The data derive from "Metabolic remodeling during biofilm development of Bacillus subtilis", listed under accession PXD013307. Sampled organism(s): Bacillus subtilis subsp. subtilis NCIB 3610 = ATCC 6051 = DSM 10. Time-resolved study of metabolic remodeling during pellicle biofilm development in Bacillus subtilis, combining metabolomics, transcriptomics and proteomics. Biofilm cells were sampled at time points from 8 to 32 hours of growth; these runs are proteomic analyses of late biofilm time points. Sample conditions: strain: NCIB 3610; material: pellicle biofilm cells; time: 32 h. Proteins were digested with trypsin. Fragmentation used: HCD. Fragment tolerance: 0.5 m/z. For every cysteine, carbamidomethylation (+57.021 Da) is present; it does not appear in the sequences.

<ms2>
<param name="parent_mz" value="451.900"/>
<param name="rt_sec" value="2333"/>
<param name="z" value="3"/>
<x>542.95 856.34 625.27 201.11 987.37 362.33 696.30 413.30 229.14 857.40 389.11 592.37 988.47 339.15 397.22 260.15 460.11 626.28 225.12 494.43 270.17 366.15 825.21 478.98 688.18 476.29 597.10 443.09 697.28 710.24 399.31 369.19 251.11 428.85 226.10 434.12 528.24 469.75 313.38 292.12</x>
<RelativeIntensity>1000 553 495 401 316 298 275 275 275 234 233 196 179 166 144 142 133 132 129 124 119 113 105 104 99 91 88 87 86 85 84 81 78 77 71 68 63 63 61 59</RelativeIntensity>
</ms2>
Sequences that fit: {"GIVPMCAPMHIK": "99%"}
Modified residues: only the fixed ones | Calculated monoisotopic mass: 1352.6767 Da | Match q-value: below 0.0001 | From protein: Carboxylesterase (est, O32232) | Protein positions: 110-121 | Species: Bacillus subtilis | Precursor neutral mass: 1352.678 Da
Ion assignments:
260.15: y2
270.17: b3
313.38: y5^2
339.15: a4
362.33: y9^3
397.22: y3
428.85: y7^2
494.43: y8^2
528.24: y4
542.95: y9^2
592.37: y10^2
625.27: y5
626.28: y5 13C
696.30: y6
697.28: y6 13C
856.34: y7
857.40: y7 13C
987.37: y8
988.47: y8 13C